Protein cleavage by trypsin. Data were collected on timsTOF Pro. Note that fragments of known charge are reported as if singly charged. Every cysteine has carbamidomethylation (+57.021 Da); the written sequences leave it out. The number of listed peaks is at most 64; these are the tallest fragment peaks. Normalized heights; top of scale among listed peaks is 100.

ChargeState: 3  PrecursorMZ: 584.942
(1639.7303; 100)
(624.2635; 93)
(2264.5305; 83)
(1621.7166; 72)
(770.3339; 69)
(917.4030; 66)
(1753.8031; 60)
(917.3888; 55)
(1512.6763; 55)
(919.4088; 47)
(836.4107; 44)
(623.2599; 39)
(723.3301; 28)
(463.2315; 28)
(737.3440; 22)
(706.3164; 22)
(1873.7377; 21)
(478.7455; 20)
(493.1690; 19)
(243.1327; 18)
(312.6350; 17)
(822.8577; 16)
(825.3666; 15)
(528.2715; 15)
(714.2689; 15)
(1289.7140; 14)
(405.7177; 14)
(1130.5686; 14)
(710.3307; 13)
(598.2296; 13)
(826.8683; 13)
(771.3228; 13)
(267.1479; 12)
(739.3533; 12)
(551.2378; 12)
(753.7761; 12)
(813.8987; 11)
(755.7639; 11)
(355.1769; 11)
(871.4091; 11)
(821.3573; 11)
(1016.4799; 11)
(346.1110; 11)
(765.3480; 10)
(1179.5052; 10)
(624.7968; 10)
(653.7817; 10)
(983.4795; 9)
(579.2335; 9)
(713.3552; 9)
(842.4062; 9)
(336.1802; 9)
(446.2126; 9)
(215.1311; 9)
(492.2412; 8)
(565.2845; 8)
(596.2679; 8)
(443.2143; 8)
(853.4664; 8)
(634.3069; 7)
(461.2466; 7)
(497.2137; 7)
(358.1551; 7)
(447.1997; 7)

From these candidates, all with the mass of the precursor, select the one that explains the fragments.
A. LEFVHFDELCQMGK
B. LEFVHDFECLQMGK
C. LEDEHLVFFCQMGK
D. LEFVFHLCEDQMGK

C, which is LEDEHLVFFCQMGK.

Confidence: 99%
Annotation:
463.2315 y(4)
623.2599 y(5)
770.3339 y(6)
917.4030 y(7)
1016.4799 y(8)
565.2845 y(9)^2+
1639.7303 y(13)
243.1327 b(2)
358.1551 b(3)
624.2635 b(5)
312.6350 b(5)^2+
737.3440 b(6)
836.4107 b(7)
983.4795 b(8)
492.2412 b(8)^2+
1130.5686 b(9)
446.2126 y(4)-NH3
1621.7166 y(13)-H2O
596.2679 a(5)